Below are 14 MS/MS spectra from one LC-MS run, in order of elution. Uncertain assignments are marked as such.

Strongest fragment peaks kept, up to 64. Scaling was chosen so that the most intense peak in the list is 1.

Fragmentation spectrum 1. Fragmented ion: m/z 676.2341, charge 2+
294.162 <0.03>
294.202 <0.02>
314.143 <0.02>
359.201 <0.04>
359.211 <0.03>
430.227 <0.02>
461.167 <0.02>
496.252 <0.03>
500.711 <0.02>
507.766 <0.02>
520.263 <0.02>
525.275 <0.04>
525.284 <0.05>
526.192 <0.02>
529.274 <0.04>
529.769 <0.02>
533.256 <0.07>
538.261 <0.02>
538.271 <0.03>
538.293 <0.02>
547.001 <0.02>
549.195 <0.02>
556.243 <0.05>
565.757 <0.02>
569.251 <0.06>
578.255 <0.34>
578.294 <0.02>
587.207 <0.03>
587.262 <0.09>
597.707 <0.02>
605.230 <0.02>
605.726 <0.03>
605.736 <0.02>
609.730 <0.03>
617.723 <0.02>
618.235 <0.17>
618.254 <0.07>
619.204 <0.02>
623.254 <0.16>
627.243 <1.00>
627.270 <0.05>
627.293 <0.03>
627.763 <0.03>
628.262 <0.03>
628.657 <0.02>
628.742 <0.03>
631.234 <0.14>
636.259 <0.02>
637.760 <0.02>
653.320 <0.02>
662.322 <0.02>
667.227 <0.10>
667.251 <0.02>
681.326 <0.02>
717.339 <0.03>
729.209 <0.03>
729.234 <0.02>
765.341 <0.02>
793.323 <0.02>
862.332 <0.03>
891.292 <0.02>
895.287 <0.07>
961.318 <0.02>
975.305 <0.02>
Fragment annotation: b2 = 294.16 | y3 = 359.20 | b3 = 461.17 | y5-H3PO4 = 525.28 | y4 = 526.19 | y9-H3PO4++ = 549.20 | y5-H2O = 605.23 | y5 = 623.25 | p-H3PO4++ = 627.24 | b5-H3PO4 = 631.23 | p-H2O++ = 667.23 | b5 = 729.21 | y7-H3PO4 = 793.32 | y7 = 891.29 | b7-H3PO4 = 895.29
First choice: RHS[Phospho]TS[Phospho]PS[Phospho]PSR
Probability: 0.95
Other contenders: n/a
Intensity explained: 49%
Bond coverage: 5 of 9
Protein match: U2 snRNP-associated SURP motif-containing protein (U2SURP, O15042)

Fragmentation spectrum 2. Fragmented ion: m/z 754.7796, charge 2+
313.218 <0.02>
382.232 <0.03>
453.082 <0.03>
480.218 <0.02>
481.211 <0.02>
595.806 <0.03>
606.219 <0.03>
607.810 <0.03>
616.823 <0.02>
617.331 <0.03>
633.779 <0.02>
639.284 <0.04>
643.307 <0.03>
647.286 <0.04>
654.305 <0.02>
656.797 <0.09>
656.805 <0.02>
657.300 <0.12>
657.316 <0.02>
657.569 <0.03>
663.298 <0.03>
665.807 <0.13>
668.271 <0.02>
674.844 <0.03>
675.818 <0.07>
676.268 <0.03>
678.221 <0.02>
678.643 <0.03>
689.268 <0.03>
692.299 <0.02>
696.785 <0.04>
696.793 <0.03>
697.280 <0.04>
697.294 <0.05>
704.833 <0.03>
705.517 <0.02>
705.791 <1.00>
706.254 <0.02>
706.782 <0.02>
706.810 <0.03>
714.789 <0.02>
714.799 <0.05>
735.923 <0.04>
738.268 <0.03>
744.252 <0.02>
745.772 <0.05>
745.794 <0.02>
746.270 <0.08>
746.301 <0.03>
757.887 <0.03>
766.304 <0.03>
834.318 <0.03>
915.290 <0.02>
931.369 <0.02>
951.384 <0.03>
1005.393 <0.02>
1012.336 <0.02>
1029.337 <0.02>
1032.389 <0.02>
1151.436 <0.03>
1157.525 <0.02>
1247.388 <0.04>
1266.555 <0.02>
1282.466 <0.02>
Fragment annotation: b3-H3PO4 = 382.23 | p-H3PO4++ = 705.79 | b5 = 744.25 | p-H2O++ = 745.77 | p-NH3++ = 746.27 | y6-H3PO4 = 834.32 | y7-H3PO4 = 931.37 | y7-NH3 = 1012.34 | y7 = 1029.34 | b8 = 1247.39
First choice: RRS[Phospho]PS[Phospho]PY[Phospho]YSR
Probability: 0.25
Other contenders: RRS[Phospho]PS[Phospho]PYY[Phospho]SR (prob. 0.25); RRS[Phospho]PS[Phospho]PYYS[Phospho]R (prob. 0.05)

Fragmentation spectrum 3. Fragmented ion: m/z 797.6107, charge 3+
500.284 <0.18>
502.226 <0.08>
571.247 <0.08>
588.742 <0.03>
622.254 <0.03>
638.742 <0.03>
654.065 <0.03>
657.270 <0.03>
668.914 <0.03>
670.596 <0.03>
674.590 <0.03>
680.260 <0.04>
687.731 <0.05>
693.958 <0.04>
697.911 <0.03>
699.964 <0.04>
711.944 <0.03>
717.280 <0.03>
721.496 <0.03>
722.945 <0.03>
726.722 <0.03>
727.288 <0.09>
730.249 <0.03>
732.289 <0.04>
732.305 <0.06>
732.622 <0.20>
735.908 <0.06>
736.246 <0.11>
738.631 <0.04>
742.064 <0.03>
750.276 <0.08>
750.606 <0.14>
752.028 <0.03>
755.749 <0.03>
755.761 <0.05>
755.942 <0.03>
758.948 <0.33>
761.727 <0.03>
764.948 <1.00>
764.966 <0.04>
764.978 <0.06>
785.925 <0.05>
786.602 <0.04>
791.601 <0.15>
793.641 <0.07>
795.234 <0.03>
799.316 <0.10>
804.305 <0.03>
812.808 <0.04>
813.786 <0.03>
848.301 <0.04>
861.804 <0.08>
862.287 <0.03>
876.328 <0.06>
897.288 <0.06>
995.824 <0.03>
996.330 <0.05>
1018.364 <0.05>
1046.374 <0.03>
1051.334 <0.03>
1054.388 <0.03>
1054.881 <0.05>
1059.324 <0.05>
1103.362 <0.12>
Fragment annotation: y4 = 500.28 | b5 = 502.23 | b6-H3PO4 = 571.25 | y11++ = 755.76 | p-H3PO4+++ = 764.95 | p-H2O+++ = 791.60 | y13-H3PO4++ = 812.81 | b14-H3PO4++ = 813.79 | y13++ = 861.80 | b15-H3PO4++ = 897.29 | y15++ = 995.82 | y15++ 13C = 996.33 | b9 = 1018.36 | y16-NH3++ = 1051.33 | y17-H3PO4++ = 1054.39 | y17-H3PO4++ 13C = 1054.88 | b17++ = 1059.32 | y17++ = 1103.36
First choice: GQSQTS[Phospho]PDHRS[Phospho]DTS[Phospho]S[Phospho]PEVR
Probability: 0.60
Other contenders: GQSQTS[Phospho]PDHRS[Phospho]DT[Phospho]SS[Phospho]PEVR (prob. 0.20); GQSQTS[Phospho]PDHRSDT[Phospho]S[Phospho]S[Phospho]PEVR (prob. 0.10)
Protein match: Serine/arginine repetitive matrix protein 2 (SRRM2, Q9UQ35)

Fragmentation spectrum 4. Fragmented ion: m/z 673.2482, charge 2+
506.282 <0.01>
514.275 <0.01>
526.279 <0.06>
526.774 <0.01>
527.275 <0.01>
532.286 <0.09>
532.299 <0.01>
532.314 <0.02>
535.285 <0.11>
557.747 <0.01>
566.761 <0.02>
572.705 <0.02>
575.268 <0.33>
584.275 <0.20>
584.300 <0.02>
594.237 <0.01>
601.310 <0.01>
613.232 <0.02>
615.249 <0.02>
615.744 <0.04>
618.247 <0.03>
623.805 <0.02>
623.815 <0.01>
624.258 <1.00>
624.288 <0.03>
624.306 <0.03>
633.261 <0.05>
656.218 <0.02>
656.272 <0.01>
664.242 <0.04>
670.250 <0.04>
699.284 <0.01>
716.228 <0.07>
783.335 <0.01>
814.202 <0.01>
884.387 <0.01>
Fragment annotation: y4-H2O = 514.28 | y4 = 532.29 | y5-H3PO4 = 601.31 | p-H3PO4++ = 624.26 | p-H2O++ = 664.24 | y5 = 699.28 | b5-H3PO4 = 716.23 | b5 = 814.20
First choice: S[Phospho]RS[Phospho]RS[Phospho]PPYR
Probability: 0.45
Other contenders: n/a

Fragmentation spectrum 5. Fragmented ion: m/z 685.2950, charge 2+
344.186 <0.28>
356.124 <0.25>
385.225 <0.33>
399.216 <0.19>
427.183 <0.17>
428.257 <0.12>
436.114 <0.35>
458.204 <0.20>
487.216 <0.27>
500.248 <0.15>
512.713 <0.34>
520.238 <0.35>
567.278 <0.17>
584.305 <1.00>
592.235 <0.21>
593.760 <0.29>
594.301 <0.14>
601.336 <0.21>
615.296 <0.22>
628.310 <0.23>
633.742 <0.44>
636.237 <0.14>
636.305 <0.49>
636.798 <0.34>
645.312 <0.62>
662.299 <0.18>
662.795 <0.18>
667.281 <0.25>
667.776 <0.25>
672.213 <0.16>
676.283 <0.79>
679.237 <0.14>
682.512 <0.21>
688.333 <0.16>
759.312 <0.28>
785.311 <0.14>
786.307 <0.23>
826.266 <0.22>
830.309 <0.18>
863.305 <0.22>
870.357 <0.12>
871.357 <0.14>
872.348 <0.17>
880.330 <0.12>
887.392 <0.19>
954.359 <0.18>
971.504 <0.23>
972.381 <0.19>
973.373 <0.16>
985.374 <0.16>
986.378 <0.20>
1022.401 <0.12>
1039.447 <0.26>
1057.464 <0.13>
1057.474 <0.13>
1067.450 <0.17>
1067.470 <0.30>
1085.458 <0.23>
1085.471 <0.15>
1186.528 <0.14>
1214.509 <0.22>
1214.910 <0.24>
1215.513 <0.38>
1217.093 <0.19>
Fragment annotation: b3 = 385.23 | b4 = 500.25 | b5 = 628.31 | p-H3PO4++ = 636.31 | p-H2O++ = 676.28 | b7-H2O = 954.36 | b7 = 972.38 | y7 = 985.37 | y7 13C = 986.38 | a8 = 1057.47 | b8-H2O = 1067.45 | b8 = 1085.47 | b9 = 1214.51
First choice: LRDDQY[Phospho]TLEH
Probability: 0.70
Other contenders: n/a

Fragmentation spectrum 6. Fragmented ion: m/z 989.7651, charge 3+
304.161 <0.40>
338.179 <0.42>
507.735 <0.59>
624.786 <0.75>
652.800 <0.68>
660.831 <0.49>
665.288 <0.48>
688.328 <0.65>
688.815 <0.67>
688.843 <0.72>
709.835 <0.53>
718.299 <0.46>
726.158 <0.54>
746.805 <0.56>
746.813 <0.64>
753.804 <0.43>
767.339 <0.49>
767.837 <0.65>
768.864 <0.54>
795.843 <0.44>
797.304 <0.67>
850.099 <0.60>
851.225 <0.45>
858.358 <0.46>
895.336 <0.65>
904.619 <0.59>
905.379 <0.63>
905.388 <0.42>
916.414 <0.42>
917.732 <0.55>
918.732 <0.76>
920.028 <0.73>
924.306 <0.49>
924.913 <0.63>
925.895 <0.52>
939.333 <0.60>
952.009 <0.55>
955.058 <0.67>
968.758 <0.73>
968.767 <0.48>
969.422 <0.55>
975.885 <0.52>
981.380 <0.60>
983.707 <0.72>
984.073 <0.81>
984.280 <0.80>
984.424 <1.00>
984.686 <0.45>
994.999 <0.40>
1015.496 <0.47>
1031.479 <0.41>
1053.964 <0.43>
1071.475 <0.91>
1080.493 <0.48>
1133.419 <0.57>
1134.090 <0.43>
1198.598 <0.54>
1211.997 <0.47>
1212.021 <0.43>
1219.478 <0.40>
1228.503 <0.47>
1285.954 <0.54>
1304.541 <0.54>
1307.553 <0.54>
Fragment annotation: no assignments
First choice: no peptide assigned

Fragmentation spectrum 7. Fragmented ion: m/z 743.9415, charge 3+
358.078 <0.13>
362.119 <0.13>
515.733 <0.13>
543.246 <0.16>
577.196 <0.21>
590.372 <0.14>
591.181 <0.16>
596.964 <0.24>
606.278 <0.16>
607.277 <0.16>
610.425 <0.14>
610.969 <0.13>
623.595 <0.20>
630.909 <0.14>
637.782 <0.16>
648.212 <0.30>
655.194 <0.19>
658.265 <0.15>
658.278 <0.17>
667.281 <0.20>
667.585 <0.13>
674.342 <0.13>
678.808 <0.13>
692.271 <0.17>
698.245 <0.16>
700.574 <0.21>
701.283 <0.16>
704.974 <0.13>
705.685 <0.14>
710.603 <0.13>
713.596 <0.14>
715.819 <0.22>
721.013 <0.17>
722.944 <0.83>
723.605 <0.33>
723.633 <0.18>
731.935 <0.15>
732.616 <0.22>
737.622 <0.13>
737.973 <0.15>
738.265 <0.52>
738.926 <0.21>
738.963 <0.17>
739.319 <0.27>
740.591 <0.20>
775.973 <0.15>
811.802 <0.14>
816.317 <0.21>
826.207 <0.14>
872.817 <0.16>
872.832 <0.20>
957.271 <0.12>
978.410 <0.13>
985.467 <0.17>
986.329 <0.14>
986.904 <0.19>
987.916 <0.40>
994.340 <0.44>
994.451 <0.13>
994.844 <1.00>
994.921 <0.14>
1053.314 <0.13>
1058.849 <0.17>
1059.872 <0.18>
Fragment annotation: b8++ = 591.18 | b9++ = 648.21 | p-NH3+++ = 738.27 | b5-NH3 = 826.21 | y13++ = 872.83 | b6 = 957.27 | y14++ = 994.34 | y14++ 13C = 994.84 | y15++ = 1058.85
First choice: LEY[Phospho]NY[Phospho]NSHNVY[Phospho]IM[Oxidation]ADK
Probability: 0.35
Other contenders: n/a

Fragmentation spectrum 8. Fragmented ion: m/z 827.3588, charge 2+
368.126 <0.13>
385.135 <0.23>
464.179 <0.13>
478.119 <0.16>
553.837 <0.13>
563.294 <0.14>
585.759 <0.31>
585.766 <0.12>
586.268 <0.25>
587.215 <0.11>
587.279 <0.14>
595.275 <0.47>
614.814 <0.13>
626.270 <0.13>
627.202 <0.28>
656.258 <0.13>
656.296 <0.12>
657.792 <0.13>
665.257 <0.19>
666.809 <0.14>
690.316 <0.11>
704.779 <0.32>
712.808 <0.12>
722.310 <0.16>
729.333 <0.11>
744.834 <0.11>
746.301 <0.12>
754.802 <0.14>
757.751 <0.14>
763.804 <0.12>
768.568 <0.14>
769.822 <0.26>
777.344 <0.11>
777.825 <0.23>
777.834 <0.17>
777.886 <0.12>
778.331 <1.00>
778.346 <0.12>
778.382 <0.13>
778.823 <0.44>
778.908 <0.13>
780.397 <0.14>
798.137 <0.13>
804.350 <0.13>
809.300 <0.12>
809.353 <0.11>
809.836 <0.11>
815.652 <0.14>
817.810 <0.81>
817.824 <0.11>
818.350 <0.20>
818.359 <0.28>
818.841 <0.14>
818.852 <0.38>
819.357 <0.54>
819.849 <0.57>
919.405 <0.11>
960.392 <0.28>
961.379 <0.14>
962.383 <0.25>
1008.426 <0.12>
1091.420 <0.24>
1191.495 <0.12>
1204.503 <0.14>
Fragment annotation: b5 = 563.29 | y11-H2O++ = 712.81 | y12-H2O++ = 769.82 | y12++ = 778.82 | p-H2O++ = 818.35 | p-NH3++ = 818.84 | p-H2O++ 13C = 818.85 | p-H2O++ 13C2 = 819.36 | b7 = 919.41 | y8 = 1091.42 | y9 = 1204.50
First choice: PNHTIY[Phospho]INNMNDK
Probability: 0.50
Other contenders: n/a

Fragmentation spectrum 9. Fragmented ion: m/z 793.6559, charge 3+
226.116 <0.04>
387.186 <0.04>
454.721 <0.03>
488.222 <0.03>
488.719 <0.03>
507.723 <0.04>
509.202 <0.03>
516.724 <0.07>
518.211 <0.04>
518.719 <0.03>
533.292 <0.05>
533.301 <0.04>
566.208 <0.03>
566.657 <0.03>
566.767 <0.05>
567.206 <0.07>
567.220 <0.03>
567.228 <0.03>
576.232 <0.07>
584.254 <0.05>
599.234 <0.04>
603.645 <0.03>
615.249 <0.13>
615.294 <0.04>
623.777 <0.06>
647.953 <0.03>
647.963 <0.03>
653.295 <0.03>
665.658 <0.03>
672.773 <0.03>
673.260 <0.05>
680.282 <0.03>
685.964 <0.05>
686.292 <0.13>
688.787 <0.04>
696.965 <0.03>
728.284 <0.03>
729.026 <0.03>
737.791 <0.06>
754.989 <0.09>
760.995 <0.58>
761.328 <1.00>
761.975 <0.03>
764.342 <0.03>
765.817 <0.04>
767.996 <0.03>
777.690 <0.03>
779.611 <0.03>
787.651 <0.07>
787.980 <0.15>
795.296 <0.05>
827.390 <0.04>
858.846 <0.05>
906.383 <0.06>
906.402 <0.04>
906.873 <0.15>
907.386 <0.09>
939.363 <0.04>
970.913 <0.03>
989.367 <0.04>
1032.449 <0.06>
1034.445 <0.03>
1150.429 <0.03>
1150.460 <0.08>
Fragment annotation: no assignments
First choice: unidentified

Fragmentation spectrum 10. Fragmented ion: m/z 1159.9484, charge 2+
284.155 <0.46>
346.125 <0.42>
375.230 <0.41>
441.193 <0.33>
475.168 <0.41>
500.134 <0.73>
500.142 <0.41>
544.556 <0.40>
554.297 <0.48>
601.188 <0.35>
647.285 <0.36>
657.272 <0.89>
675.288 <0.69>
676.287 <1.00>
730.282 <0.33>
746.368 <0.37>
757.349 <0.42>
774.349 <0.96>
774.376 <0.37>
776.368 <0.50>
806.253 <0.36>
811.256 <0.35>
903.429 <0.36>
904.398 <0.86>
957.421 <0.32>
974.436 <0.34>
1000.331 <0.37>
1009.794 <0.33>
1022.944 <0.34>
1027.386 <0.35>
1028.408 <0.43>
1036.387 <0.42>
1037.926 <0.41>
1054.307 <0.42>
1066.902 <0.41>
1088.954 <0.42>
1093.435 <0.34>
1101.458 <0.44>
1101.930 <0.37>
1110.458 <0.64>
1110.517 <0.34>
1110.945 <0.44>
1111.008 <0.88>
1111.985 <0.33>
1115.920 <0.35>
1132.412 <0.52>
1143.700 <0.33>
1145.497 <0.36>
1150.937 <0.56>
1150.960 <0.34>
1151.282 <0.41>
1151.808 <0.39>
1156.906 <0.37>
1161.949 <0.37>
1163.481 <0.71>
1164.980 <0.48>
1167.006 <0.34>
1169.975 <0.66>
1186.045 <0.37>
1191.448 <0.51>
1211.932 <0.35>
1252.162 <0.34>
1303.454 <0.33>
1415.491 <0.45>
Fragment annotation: b3 = 346.13 | b4 = 475.17 | a6 = 647.29 | b6-H2O = 657.27 | b6 = 675.29 | b7 = 774.35 | p-H3PO4++ = 1110.95 | p-H2O++ = 1150.94
First choice: TEDESLVENNDNIDETEGS[Phospho]E
Probability: 0.40
Other contenders: TEDESLVENNDNIDET[Phospho]EGSE (prob. 0.20)

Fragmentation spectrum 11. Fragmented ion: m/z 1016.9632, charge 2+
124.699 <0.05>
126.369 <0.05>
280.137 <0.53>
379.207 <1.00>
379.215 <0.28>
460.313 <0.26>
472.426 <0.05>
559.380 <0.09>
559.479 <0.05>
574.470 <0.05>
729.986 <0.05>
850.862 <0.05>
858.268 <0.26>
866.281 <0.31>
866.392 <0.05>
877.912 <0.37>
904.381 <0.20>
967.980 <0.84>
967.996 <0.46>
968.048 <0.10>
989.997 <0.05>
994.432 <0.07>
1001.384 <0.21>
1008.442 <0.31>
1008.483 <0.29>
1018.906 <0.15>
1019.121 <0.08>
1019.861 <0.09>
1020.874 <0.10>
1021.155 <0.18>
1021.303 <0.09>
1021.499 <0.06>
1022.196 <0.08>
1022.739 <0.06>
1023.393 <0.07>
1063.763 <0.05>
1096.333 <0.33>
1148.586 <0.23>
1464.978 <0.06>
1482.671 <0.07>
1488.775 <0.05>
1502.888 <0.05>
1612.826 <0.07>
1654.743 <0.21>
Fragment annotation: b3 = 280.14 | b4 = 379.21 | y4 = 460.31 | y5 = 559.38 | p-H3PO4++ = 967.98 | b9 = 1001.38 | p-NH3++ = 1008.44 | y14 = 1654.74
First choice: AAHVPENS[Phospho]DTEQDVLTVK
Probability: 0.35
Other contenders: AAHVPENSDT[Phospho]EQDVLTVK (prob. 0.15)

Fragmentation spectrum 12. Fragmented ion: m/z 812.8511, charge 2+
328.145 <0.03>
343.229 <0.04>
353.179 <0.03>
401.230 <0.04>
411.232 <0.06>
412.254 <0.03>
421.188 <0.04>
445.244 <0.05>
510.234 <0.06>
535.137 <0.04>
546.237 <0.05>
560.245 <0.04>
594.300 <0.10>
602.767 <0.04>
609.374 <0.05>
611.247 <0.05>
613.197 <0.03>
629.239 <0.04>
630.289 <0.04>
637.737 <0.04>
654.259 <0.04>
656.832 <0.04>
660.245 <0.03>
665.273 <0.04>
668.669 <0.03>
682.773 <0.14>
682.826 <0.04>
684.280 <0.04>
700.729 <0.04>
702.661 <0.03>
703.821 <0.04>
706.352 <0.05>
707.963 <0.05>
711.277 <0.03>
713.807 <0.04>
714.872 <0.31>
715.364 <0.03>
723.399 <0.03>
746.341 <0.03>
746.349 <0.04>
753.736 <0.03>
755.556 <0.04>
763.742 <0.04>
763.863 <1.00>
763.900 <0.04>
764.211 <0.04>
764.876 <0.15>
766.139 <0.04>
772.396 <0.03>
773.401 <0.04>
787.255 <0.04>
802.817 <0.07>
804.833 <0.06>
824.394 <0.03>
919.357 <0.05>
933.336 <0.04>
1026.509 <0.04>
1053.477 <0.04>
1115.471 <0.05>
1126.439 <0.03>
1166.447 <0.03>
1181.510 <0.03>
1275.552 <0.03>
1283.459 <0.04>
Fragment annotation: y3 = 343.23 | y4-H3PO4 = 412.25 | y4 = 510.23 | int. PVS[Phospho]PV = 560.25 | y10++ = 654.26 | y11++ = 682.77 | y6 = 706.35 | p-H3PO4++ = 763.86 | b7 = 919.36 | b9 = 1115.47
First choice: FIGS[Phospho]PRT[Phospho]PVS[Phospho]PVK
Probability: 0.40
Other contenders: n/a

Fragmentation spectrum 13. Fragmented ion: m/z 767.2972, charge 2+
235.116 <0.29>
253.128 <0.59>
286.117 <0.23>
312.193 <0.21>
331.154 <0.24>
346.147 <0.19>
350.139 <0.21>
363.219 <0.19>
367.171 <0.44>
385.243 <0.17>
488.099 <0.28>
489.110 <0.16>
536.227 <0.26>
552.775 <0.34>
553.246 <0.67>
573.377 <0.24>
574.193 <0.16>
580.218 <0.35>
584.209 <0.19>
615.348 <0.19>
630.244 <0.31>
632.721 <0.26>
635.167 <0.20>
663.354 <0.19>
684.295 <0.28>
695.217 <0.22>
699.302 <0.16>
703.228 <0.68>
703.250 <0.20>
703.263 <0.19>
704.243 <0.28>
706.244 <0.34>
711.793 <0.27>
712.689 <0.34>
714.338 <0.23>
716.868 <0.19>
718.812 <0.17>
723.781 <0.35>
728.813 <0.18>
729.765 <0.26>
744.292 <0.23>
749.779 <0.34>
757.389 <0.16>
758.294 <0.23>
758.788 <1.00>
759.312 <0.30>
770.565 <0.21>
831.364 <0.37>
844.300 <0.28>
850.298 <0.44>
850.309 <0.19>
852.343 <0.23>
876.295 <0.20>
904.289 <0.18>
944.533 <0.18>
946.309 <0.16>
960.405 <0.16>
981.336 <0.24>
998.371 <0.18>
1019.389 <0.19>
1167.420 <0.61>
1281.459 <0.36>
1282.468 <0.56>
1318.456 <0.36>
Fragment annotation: y2-H2O = 235.12 | y2 = 253.13 | y3-NH3 = 350.14 | y3 = 367.17 | y4-NH3 = 536.23 | y4 = 553.25 | b4 = 574.19 | b8++ = 584.21 | b9-NH3++ = 632.72 | y5 = 684.30 | b5 = 703.23 | y10++ = 723.78 | p-H2O++ = 758.29 | p-NH3++ = 758.79 | y6 = 831.36 | b6 = 850.30 | y7 = 960.41 | b7 = 981.34 | b8 = 1167.42 | b9 = 1281.46 | b9 13C = 1282.47 | y9 = 1318.46
First choice: SKDY[Phospho]EFMWNPH
Probability: 0.99
Other contenders: n/a
Intensity explained: 48%
Bond coverage: 8 of 10
Protein match: Creatine kinase B-type (CKB, P12277)

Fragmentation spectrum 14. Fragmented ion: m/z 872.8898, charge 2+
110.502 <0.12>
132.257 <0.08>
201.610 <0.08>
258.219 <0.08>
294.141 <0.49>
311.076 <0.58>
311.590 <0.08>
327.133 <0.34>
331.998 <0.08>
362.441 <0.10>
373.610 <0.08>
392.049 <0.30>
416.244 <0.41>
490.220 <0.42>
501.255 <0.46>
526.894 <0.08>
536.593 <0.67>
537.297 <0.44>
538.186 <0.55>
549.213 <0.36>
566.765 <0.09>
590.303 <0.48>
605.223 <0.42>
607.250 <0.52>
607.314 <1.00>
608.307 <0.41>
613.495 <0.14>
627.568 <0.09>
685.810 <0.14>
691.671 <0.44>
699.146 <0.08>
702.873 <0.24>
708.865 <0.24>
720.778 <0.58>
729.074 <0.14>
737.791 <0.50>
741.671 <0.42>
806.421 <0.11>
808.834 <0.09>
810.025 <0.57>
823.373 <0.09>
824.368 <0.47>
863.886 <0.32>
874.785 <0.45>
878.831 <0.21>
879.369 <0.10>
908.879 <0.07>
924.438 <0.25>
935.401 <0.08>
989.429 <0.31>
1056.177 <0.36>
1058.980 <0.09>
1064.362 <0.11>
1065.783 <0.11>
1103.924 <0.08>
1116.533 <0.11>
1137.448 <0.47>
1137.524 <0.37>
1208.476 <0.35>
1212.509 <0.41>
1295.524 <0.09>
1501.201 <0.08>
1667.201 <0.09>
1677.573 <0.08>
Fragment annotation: no assignments
First choice: none found

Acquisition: The sample derives from Homo sapiens. Conditions of this sample: strain: HEK293T; material: cell lysate; extract: TiO2 phosphopeptide enrichment. Peptides were produced with trypsin as the protease.